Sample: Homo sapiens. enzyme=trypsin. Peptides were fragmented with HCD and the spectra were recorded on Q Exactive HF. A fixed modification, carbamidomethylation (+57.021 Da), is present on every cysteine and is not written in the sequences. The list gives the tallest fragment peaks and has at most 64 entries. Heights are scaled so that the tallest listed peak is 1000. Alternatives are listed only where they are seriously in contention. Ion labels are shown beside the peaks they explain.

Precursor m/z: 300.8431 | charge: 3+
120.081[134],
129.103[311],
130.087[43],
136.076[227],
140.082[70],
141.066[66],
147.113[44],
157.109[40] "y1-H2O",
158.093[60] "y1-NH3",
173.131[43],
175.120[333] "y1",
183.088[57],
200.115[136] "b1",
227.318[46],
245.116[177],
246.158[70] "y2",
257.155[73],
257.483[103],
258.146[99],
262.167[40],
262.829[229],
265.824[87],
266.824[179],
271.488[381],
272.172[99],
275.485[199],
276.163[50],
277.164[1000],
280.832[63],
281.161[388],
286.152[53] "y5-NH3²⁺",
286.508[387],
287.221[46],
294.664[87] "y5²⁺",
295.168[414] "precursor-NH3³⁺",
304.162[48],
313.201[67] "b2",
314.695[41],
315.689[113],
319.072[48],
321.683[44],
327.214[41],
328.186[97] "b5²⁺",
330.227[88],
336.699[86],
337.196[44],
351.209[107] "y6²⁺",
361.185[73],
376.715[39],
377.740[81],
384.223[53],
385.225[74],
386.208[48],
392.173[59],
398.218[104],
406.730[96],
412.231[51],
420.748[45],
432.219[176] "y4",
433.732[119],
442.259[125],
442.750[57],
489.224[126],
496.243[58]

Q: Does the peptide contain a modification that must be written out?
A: Yes; carbamylation on the N-terminus.

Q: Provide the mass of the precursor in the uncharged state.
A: 899.507 Da [(m/z − 1.00728) × 3].

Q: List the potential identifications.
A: (carb)-RLRGEAR, 85%

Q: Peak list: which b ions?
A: b1, b2 and b5.

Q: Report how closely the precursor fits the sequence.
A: Error +2.8 ppm vs. calculated m/z 300.8423.

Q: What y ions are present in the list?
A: y1, y2, y4, y5 and y6.

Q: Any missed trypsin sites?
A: The missed-cleavage count is 2, with no cut after R1 and R3.